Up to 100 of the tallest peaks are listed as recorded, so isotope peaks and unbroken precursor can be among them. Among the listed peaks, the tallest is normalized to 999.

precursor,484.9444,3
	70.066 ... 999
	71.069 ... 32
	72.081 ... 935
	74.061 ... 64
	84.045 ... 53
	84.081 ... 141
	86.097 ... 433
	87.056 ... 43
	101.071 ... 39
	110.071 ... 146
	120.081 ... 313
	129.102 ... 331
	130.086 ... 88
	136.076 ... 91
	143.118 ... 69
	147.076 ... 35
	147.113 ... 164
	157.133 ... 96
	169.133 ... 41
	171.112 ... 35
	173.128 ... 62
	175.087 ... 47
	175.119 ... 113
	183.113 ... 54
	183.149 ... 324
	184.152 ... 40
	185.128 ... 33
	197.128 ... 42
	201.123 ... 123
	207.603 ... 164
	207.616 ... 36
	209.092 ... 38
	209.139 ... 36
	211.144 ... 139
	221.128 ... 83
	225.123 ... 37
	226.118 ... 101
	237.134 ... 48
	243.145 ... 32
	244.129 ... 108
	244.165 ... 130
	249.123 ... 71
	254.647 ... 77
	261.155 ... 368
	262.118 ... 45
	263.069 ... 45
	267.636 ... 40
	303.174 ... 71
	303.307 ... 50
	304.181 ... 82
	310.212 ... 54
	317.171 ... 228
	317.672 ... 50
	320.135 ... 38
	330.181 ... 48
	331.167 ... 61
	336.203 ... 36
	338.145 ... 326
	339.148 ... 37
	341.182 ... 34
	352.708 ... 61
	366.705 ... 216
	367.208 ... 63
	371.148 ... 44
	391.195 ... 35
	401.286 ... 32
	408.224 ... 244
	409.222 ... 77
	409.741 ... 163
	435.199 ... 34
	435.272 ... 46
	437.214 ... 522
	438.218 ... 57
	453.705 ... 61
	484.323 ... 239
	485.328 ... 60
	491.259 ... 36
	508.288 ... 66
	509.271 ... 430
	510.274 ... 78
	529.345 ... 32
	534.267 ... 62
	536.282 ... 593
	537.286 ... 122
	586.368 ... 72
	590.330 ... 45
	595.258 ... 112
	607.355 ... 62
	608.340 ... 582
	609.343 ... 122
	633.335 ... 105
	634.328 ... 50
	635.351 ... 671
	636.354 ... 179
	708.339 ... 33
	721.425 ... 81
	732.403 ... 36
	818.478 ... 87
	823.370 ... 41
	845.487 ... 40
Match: AEHVVVPIVTFNK
How sure: very high, 99%
Modified residues: none
Monoisotopic mass: 1451.8136 Da
Mass error: -1.6 ppm
Intensity explained: 78%
Bonds covered: 10 of 12
Species: Mus musculus
Residues whose order the peaks leave open: A1-H3
Peaks accounted for: y(1) = 147.113; y(1)^2 = 74.061; y(2) = 261.155; y(3) = 408.224; y(4) = 509.271; y(5) = 608.340; y(6) = 721.425; y(7) = 818.478; y(7)^2 = 409.741; b(3) = 338.145; b(4) = 437.214; b(5) = 536.282; b(6) = 635.351; b(7) = 732.403; b(7)^2 = 366.705; b(8) = 845.487; y(1)-18 = 129.102; y(1)-17 = 130.086; y(2)-18 = 243.145; y(2)-17 = 244.129; y(3)-17 = 391.195; y(4)-18 = 491.259; y(5)-18 = 590.330; b(3)-18 = 320.135; a(4) = 409.222; a(5) = 508.288; a(6) = 607.355; int. VP-28 = 169.133; int. VT-28 = 173.128; int. VT-18 = 183.113; int. PI-28 = 183.149; int. VP = 197.128; int. VT = 201.123; int. HV-28 = 209.139; int. PI = 211.144; int. TF-28 = 221.128; int. HV = 237.134; int. TF = 249.123; int. FN = 262.118; int. VPI = 310.212; int. HVV = 336.203; int. HVVV = 435.272; P immonium = 70.066; V immonium = 72.081; E-18 immonium = 84.045; K-17 immonium = 84.081; L/I immonium = 86.097; N immonium = 87.056; H immonium = 110.071; F immonium = 120.081; P immonium+i = 71.069; int. PI-28+i = 184.152; b(3)+i = 339.148; b(7)^2+i = 367.208; b(4)+i = 438.218; y(4)+i = 510.274; b(5)+i = 537.286; y(5)+i = 609.343; b(6)+i = 636.354

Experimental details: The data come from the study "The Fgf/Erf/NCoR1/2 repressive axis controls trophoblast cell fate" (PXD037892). The sample comes from Mus musculus. The peptides come from proteins digested with trypsin. Fragmented using HCD.